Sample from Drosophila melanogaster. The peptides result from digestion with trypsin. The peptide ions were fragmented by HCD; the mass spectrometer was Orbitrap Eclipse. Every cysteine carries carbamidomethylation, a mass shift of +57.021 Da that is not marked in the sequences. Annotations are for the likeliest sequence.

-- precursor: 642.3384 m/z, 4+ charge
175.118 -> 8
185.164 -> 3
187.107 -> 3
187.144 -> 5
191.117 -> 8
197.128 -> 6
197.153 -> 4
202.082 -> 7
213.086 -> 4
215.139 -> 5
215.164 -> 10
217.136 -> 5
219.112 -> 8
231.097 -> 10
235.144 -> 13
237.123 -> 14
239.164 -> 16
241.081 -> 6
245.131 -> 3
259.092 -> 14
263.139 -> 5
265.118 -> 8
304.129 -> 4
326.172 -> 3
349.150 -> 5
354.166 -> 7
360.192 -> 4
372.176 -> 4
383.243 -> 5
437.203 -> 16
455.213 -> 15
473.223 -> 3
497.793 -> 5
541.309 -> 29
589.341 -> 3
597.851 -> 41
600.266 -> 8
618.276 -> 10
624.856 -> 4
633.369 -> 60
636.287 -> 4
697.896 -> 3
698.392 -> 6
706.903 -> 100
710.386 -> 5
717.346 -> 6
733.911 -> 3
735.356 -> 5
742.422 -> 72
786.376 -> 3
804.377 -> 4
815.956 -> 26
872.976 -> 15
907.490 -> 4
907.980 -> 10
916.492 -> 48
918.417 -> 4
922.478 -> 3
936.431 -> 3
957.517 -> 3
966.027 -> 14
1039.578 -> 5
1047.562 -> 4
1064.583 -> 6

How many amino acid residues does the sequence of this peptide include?
22 residues.

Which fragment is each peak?
y1 +R 175.118
y8++ 497.793
y9++ +S 541.309
y10++ +I 597.851
y11++ +A 633.369
y12++ +F 706.903
y13++ +A 742.422
y14++ +F 815.956
y15++ +N 872.976
y16++ +S 916.492
y17++ +V 966.027
y18++ +Y 1047.562
b2 +EE 259.092
b3 +L 372.176
b4 +T 473.223
b5 +Y 636.287
b6 +V 735.356
b8 +SN 936.431
y9-NH3 1064.583
y10-NH3++ 589.341
y11-NH3++ 624.856
y12-H2O++ 697.896
y12-NH3++ 698.392
y13-NH3++ 733.911
y16-H2O++ 907.490
y16-NH3++ 907.980
y17-NH3++ 957.517
b2-H2O 241.081
b3-H2O 354.166
b4-H2O 455.213
b5-H2O 618.276
b6-H2O 717.346
b7-H2O 804.377
b8-H2O 918.417
a2 231.097
int. VS 187.107
int. LT-CO 187.144
int. FA-CO 191.117
int. LT-H2O 197.128
int. SN 202.082
int. LT 215.139
int. FA 219.112
int. YV-CO 235.144
int. TY-CO 237.123
int. YV 263.139
int. TY 265.118
int. SNF 349.150

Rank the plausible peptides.
EELTYVSNFAFAISSYTRKLAR (almost certain)

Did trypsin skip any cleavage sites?
The enzyme failed to cut after R18 and K19, giving a count of 2.

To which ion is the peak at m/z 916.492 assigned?
Ion: y16++. m/z: 916.492. Corresponds to the last 16 residues (SNFAFAISSYTRKLAR), charge 2+.